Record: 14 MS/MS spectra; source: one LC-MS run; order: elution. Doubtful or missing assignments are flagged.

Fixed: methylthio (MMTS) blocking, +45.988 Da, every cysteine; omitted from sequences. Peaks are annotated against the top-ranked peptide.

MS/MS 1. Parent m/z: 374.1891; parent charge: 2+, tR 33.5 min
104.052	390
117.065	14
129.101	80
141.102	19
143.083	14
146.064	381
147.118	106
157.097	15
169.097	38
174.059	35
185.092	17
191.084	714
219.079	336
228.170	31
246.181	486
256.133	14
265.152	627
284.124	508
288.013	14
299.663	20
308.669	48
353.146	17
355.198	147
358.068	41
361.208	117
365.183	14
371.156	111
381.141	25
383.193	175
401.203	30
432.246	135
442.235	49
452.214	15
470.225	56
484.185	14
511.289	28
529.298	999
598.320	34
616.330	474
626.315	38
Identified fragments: y2 = 246.18, y3 = 361.21, y4 = 432.25, y5 = 529.30, y5^2 = 265.15, y6 = 616.33, y6^2 = 308.67, b2 = 219.08, y1-H2O = 129.10, y2-H2O = 228.17, y5-H2O = 511.29, y6-H2O = 598.32, y6-H2O^2 = 299.66, b5-H2O = 484.19, a2 = 191.08, precursor-H2O^2 = 365.18, int(PA-CO) = 141.10, int(SP-CO) = 157.10, int(PA) = 169.10, int(SP) = 185.09, int(PAD) = 284.12, int(SPAD) = 371.16, int(PADV) = 383.19, Imm-M = 104.05
Likeliest peptide: MSPADVK (confidence 0.99)
Modifications: none
Intensity explained: 84%
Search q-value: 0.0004
Source protein: Myoglobin-1 (myb-1, G3C8V8)
Organism: Heligmosomoides polygyrus
Specificity: one end was not made by the enzyme

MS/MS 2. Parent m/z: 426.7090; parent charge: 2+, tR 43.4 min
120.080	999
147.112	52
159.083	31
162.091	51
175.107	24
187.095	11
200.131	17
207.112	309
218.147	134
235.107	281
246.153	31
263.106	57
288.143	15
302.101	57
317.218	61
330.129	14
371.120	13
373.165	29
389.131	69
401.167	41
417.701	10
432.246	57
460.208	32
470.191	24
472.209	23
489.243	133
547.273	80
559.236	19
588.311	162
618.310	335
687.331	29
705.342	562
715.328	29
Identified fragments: y1 = 147.11, y2 = 218.15, y3 = 317.22, y4 = 432.25, y5 = 547.27, y6 = 618.31, y7 = 705.34, b2 = 235.11, y7-H2O = 687.33, a2 = 207.11, precursor-H2O^2 = 417.70, int(ADD) = 302.10, int(DDV) = 330.13, int(SADD) = 389.13, int(ADDV) = 401.17, Imm-F = 120.08
Likeliest peptide: FSADDVAK (confidence 0.99)
Modifications: none
Intensity explained: 81%
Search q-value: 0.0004
Source protein: GLOBIN domain-containing protein (HPBE_LOCUS7986, A0A183FL83)
Organism: Heligmosomoides polygyrus
Specificity: one end was not made by the enzyme

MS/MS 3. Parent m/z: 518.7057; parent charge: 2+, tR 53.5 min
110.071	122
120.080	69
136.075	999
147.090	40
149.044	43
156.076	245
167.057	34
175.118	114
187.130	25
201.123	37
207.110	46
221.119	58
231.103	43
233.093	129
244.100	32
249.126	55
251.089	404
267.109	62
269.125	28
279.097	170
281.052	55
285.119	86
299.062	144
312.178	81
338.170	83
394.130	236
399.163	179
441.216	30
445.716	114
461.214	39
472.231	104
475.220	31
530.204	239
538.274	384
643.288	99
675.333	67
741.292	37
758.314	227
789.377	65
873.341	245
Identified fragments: y1 = 156.08, y2 = 285.12, y3 = 399.16, y4 = 530.20, y5 = 643.29, y6 = 758.31, y7 = 873.34, b2 = 279.10, y2-H2O = 267.11, y6-NH3 = 741.29, Imm-H = 110.07, Imm-Y = 136.08
Likeliest peptide: YDDLMNEH (confidence 0.99)
Modifications: none
Intensity explained: 51%
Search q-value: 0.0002
Source protein: ShKT domain-containing protein (HPBE_LOCUS22048, A0A3P8D883)
Organism: Heligmosomoides polygyrus
Specificity: one end was not made by the enzyme

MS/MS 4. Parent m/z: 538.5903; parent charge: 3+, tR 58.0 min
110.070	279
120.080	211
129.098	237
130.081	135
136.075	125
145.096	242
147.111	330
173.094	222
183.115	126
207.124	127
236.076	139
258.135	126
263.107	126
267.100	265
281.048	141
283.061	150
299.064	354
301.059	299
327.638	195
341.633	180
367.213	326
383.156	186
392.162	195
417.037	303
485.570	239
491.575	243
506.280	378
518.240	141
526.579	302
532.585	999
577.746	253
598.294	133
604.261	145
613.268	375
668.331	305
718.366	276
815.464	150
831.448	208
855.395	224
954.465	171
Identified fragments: y1 = 147.11, y6 = 718.37, y7 = 831.45, y11^2 = 668.33, y12^3 = 491.58, b5^2 = 341.63, b6^2 = 392.16, b9^2 = 577.75, b10^2 = 613.27, b6-H2O^2 = 383.16, b10-H2O^2 = 604.26, precursor-H2O^3 = 532.59, Imm-H = 110.07
Likeliest peptide: (+26.02)-DHHEHTLEEALEK (confidence 0.25); else other (confidence 0.75)

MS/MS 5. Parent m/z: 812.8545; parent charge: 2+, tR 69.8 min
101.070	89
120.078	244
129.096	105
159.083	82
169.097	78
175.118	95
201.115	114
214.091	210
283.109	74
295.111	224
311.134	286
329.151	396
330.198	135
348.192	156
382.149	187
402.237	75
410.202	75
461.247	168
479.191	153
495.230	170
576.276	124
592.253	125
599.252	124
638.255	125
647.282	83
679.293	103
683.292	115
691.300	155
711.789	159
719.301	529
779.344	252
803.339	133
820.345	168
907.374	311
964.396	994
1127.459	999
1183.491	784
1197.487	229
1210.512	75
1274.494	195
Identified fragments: y1 = 175.12, y4 = 461.25, y5 = 576.28, y6 = 691.30, y7 = 820.35, y8 = 907.37, y9 = 964.40, y10 = 1127.46, y11 = 1274.49, b3 = 348.19, b4 = 495.23, precursor-CH4SO^2 = 779.34, int(FM(+15.99)) = 295.11, Imm-Q = 101.07
Likeliest peptide: ISFM(+15.99)YGSEDDGQTR as its M+3 isotope (confidence 0.90)
Modifications: oxidation on M4
Intensity explained: 46%
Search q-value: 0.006
Source protein: Secreted protein (HPBE_LOCUS10409, A0A183FRF5)
Organism: Heligmosomoides polygyrus

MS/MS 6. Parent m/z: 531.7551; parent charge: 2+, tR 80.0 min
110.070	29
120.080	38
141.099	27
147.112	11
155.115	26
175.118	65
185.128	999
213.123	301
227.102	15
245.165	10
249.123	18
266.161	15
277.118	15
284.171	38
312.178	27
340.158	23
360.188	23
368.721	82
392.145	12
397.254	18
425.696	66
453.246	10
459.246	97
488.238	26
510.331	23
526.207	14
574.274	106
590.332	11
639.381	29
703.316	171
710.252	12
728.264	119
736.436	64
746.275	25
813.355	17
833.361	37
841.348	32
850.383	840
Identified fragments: y1 = 175.12, y2 = 312.18, y3 = 459.25, y4 = 574.27, y5 = 703.32, y6 = 850.38, y6^2 = 425.70, b2 = 213.12, b3 = 360.19, y6-NH3 = 833.36, a2 = 185.13, int(FE-CO) = 249.12, int(FE) = 277.12, int(FED) = 392.15, Imm-H = 110.07, Imm-F = 120.08
Likeliest peptide: (+26.02)-SVFEDFHR (confidence 0.30); else other (confidence 0.70)

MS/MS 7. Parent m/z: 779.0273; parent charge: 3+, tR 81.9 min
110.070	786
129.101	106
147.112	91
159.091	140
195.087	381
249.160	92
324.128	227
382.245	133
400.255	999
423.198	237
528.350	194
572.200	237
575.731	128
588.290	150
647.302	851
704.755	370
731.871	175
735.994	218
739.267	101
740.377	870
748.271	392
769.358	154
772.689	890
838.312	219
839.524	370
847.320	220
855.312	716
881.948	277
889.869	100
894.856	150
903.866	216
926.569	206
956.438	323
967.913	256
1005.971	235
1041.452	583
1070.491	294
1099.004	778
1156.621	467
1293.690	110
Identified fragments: y1 = 147.11, y4 = 400.26, y5 = 528.35, y8 = 839.52, y9 = 926.57, y11 = 1156.62, y12 = 1293.69, y13^2 = 740.38, y16^2 = 881.95, y17^2 = 956.44, y18^2 = 1005.97, y19^2 = 1070.49, y20^2 = 1099.00, b2 = 195.09, b3 = 324.13, b4 = 423.20, b5 = 572.20, b8 = 855.31, b12^2 = 704.76, b13^2 = 748.27, b15^2 = 847.32, b16^2 = 903.87, b17^2 = 967.91, y1-H2O = 129.10, y4-H2O = 382.25, y13-NH3^2 = 731.87, b13-H2O^2 = 739.27, b15-H2O^2 = 838.31, b16-H2O^2 = 894.86, precursor-H2O^3 = 772.69, Imm-H = 110.07, Imm-W = 159.09
Likeliest peptide: HGEVCPADWHDDSPTIKPGVK as its M+1 isotope (confidence 0.99)
Modifications: only the fixed ones
Intensity explained: 83%
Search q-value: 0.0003

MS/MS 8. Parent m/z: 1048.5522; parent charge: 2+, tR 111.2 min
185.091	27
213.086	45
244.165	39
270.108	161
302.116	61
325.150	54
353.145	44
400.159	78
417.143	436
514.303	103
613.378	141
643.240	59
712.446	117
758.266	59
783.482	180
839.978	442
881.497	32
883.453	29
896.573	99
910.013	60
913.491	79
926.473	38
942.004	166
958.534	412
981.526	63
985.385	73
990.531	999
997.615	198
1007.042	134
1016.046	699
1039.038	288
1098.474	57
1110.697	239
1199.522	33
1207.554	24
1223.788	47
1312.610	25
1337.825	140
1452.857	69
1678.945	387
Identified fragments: y2 = 244.17, y5 = 613.38, y6 = 712.45, y7 = 783.48, y8 = 896.57, y9 = 997.62, y10 = 1110.70, y11 = 1223.79, y12 = 1337.83, y13 = 1452.86, y15 = 1678.95, y15^2 = 839.98, y16^2 = 913.49, y17^2 = 942.00, y18^2 = 990.53, b2 = 213.09, b3 = 270.11, b4 = 417.14, b6 = 643.24, b7 = 758.27, b9 = 985.39, b10 = 1098.47, b11 = 1199.52, b12 = 1312.61, b17^2 = 926.47, y16-CH4SO^2 = 881.50, y18-CH4SO^2 = 958.53, y18-H2O^2 = 981.53, b4-CH4SO = 353.15, a2 = 185.09, precursor-CH4SO^2 = 1016.05, precursor-H2O^2 = 1039.04, int(PGM(+15.99)) = 302.12
Likeliest peptide: DPGM(+15.99)PEDNILTLAVVNRPK as its M+1 isotope (confidence 0.99)
Modifications: oxidation on M4
Intensity explained: 92%
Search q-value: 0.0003
Source protein: Venom allergen/ancylostoma secreted protein-like 3 isoform 1 (G4XWX0)
Organism: Heligmosomoides polygyrus

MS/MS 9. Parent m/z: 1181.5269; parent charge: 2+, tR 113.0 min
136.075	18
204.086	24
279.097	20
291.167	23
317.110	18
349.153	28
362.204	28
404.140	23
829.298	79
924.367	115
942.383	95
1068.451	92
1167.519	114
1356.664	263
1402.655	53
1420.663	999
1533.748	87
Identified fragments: y3 = 291.17, y4 = 362.20, y10 = 1068.45, y11 = 1167.52, y14 = 1420.66, y15 = 1533.75, b2 = 279.10, b7 = 829.30, b8 = 942.38, y14-CH4SO = 1356.66, y14-H2O = 1402.66, b8-H2O = 924.37, int(SDN) = 317.11, int(NSF) = 349.15, int(SDNS) = 404.14, Imm-Y = 136.08
Likeliest peptide: YDSDNSFLPGVVDTDDLM(+15.99)ASGK (confidence 0.90)
Modifications: oxidation on M18
Intensity explained: 99%
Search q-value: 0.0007
Source protein: Transthyretin-like family protein (HPBE_LOCUS10974, A0A183FSN3)
Organism: Heligmosomoides polygyrus
Specificity: one end was not made by the enzyme

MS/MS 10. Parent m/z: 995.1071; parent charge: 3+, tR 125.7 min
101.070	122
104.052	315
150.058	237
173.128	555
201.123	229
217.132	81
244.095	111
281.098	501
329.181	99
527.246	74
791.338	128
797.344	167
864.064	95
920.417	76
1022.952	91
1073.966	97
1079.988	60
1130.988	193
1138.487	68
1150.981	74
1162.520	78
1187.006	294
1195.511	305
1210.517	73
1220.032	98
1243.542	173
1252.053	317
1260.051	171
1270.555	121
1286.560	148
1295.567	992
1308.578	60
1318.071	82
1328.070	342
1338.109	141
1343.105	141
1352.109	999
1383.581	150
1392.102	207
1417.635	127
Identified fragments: y1 = 150.06, y2 = 281.10, y9 = 920.42, y22^2 = 1162.52, y23^2 = 1220.03, y24^2 = 1270.56, y25^2 = 1328.07, y26^2 = 1392.10, b2 = 201.12, b3 = 329.18, b21^2 = 1138.49, b23^2 = 1210.52, b24^2 = 1260.05, b25^2 = 1295.57, b26^2 = 1352.11, y26-NH3^2 = 1383.58, b5-H2O = 527.25, b25-H2O^2 = 1286.56, b26-H2O^2 = 1343.11, a2 = 173.13, Imm-Q = 101.07, Imm-M = 104.05
Likeliest peptide: SLQDTDTYAIFHSSGTDSHPDGSVALMM (confidence 0.90)
Modifications: none
Intensity explained: 69%
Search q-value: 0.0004
Source protein: Sushi domain-containing protein (HPBE_LOCUS4313, A0A183FDI6)
Organism: Heligmosomoides polygyrus
Specificity: one end was not made by the enzyme

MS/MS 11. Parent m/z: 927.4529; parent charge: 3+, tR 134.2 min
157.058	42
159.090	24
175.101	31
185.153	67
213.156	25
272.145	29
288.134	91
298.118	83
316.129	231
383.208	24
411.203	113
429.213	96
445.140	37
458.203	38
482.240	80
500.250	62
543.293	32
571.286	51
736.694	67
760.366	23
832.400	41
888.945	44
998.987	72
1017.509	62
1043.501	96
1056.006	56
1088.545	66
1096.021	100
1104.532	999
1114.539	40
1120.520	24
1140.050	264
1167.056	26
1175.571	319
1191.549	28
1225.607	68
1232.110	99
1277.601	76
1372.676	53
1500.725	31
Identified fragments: y9 = 1017.51, y10 = 1088.55, y11 = 1225.61, y12 = 1372.68, y13 = 1500.73, y14^2 = 832.40, y15^2 = 888.95, y17^2 = 998.99, y18^2 = 1056.01, y19^2 = 1104.53, y20^2 = 1140.05, y21^2 = 1175.57, y22^2 = 1232.11, b2 = 316.13, b3 = 429.21, b4 = 500.25, b5 = 571.29, y19-NH3^2 = 1096.02, y21-NH3^2 = 1167.06, b2-H2O = 298.12, b3-H2O = 411.20, b4-H2O = 482.24, a2 = 288.13, a5 = 543.29, Imm-W = 159.09
Likeliest peptide: EWIAAPNGYLYQFHAGEQSWLAAR as its M+2 isotope (confidence 0.99)
Modifications: none
Intensity explained: 83%
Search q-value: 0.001
Source protein: C-type lectin domain-containing protein (HPBE_LOCUS14505, A0A3P7ZD72)
Organism: Heligmosomoides polygyrus

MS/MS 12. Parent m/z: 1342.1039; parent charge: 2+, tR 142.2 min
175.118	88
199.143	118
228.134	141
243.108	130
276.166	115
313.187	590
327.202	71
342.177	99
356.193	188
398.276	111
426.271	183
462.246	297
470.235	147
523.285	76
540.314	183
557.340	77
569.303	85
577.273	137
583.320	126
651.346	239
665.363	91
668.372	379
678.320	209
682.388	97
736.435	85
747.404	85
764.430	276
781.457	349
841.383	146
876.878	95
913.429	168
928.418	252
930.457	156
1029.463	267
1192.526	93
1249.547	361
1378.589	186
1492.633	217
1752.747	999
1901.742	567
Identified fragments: y1 = 175.12, y2 = 276.17, y3 = 462.25, y4 = 577.27, y5 = 678.32, y6 = 841.38, y7 = 928.42, y8 = 1029.46, y9 = 1192.53, y10 = 1249.55, y11 = 1378.59, y12 = 1492.63, y14 = 1752.75, y14^2 = 876.88, y15 = 1901.74, b2 = 199.14, b3 = 313.19, b4 = 426.27, b5 = 540.31, b6 = 668.37, b7 = 781.46, b8 = 930.46, b5-NH3 = 523.29, b6-NH3 = 651.35, b7-NH3 = 764.43, b8-NH3 = 913.43, a4 = 398.28, int(NL) = 228.13, int(NQ) = 243.11, int(VNL) = 327.20, int(NLN) = 342.18, int(LNQ) = 356.19, int(NLNQ) = 470.24
Likeliest peptide: VVNLNQLCPYNEGYTSYTDWTR as its M+1 isotope (confidence 0.99)
Modifications: only the fixed ones
Intensity explained: 92%
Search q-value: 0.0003
Source protein: SCP domain-containing protein (HPBE_LOCUS2941, A0A183F9U8)
Organism: Heligmosomoides polygyrus

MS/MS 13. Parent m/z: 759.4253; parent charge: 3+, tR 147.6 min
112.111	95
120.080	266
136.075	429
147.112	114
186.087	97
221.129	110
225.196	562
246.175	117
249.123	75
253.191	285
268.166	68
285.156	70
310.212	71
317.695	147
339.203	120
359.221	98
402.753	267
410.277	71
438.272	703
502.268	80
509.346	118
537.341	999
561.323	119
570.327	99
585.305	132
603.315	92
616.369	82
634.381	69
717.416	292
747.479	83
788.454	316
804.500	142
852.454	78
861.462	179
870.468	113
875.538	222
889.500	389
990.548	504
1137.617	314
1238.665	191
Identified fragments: y1 = 147.11, y5 = 616.37, y6 = 717.42, y7 = 788.45, y8 = 889.50, y9 = 990.55, y10 = 1137.62, y11 = 1238.67, y16^2 = 870.47, b2 = 253.19, b3 = 310.21, b4 = 438.27, b5 = 537.34, b7 = 747.48, b8 = 804.50, b9 = 875.54, y16-H2O^2 = 861.46, a1 = 112.11, a2 = 225.20, a4 = 410.28, a5 = 509.35, int(GQ) = 186.09, int(TF-CO) = 221.13, int(TF) = 249.12, int(PIG) = 268.17, int(GQV) = 285.16, int(PIGA) = 339.20, int(PIGAY) = 502.27, int(PIGAYT) = 603.32, Imm-F = 120.08, Imm-Y = 136.08
Likeliest peptide: (+26.02)-LIGQVPIGAYTFTTATQEIVK (confidence 0.90)
Modifications: an acetaldehyde adduct on the N-terminus
Intensity explained: 87%
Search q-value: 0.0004
Source protein: Venom allergen/ancylostoma secreted protein-like 1 isoform 2 (G4XWW4)
Organism: Heligmosomoides polygyrus

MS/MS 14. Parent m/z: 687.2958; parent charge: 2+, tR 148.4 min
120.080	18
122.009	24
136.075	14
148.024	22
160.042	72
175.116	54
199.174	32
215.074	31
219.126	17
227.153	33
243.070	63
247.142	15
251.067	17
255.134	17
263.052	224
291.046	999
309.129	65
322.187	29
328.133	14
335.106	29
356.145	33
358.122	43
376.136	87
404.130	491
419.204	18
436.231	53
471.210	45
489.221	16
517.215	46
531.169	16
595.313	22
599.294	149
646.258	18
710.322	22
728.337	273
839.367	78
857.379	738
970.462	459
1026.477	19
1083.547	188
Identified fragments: y1 = 175.12, y2 = 322.19, y3 = 436.23, y4 = 599.29, y5 = 728.34, y6 = 857.38, y7 = 970.46, y8 = 1083.55, b2 = 291.05, b3 = 404.13, b4 = 517.22, b5 = 646.26, y3-NH3 = 419.20, y5-H2O = 710.32, y6-H2O = 839.37, a1 = 148.02, a2 = 263.05, a3 = 376.14, a4 = 489.22, Imm-F = 120.08, Imm-Y = 136.08
Likeliest peptide: (+26.02)-CDLLEEYNFR (confidence 0.90)
Modifications: an acetaldehyde adduct on the N-terminus
Intensity explained: 87%
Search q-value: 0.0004

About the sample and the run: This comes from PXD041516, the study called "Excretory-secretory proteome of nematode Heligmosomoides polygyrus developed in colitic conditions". Sample organism: Heligmosomoides polygyrus bakeri. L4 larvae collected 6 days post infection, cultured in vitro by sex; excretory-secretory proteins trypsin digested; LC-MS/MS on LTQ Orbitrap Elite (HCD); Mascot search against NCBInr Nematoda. Experimental condition: material: excretory-secretory products; time: L4 stage (6 days post infection). The proteins underwent trypsin digestion. Acquisition instrument: LTQ Orbitrap Elite.